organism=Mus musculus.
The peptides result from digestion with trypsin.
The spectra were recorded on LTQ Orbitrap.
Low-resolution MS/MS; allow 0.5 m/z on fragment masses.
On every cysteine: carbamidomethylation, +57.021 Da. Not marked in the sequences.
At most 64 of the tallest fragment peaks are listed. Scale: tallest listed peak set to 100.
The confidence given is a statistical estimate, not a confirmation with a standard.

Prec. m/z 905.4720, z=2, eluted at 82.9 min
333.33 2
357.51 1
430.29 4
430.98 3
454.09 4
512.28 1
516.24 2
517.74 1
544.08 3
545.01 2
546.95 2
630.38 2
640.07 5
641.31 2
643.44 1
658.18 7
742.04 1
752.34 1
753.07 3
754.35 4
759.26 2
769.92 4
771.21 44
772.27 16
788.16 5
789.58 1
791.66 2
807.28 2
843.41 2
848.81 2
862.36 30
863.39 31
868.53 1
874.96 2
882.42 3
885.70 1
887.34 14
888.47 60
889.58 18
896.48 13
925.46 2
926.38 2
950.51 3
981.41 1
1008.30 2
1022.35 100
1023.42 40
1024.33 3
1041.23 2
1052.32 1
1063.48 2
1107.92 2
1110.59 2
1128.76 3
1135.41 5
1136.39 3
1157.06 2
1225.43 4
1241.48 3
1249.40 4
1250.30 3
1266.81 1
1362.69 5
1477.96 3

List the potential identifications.
QGFDLNIPGGEIDTSLK(+6.02) (99%)

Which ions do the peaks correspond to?
y4 at 454.09, y10 at 1022.35, y11 at 1135.41, y12 at 1249.40, y13 at 1362.69, b7 at 788.16, b12 at 1241.48, b4-NH3 at 430.98, b5-NH3 at 544.08, b6-NH3 at 658.18, b7-NH3 at 771.21, parent-H2O++ at 896.48, b7-NH3 iso1 at 772.27, y10 iso1 at 1023.42, y11 iso1 at 1136.39, y12 iso1 at 1250.30

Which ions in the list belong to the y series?
y4, y10, y11, y12 and y13.

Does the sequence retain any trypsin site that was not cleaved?
None present.